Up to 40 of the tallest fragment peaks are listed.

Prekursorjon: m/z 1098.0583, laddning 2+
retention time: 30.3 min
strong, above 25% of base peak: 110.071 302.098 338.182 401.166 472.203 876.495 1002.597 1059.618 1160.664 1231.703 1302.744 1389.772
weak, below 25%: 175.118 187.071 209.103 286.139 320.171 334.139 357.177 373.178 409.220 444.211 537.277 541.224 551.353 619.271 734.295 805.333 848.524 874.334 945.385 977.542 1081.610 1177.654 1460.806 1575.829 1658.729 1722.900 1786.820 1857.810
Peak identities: y_11 at 1160.664 | y_12 at 1231.703 | y_13 at 1302.744 | y_14 at 1389.772 | y_15 at 1460.806 | y_16 at 1575.829 | y_17 at 1722.900 | b_2 at 187.071 | b_3 at 302.098 | b_4 at 401.166 | b_5 at 472.203 | b_6 at 619.271 | b_7 at 734.295 | b_8 at 805.333 | b_10-H2O at 945.385 | a_5 at 444.211 | int. ADV at 286.139 | int. AFD at 334.139 | int. ADVA at 357.177
Assignment: DADVAFDASAAIGPGPTVTYKK picked at isotope +1
P(correct): 90%
Calculated monoisotopic mass: 2193.0954 Da
Bonds covered: 10 of 21
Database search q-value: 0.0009
Measured neutral mass: 2194.102 Da (M+1 peak)

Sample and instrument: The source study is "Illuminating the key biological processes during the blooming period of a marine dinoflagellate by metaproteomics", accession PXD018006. Sample organism: Prorocentrum donghaiense. Recorded for this sample: material: cells (field phytoplankton); setting: coastal sea, dinoflagellate bloom area; extract: tryptic peptides, high-pH reversed-phase fraction. The protease here was trypsin. The mass spectrometer used was Q Exactive HF, with HCD as the fragmentation method.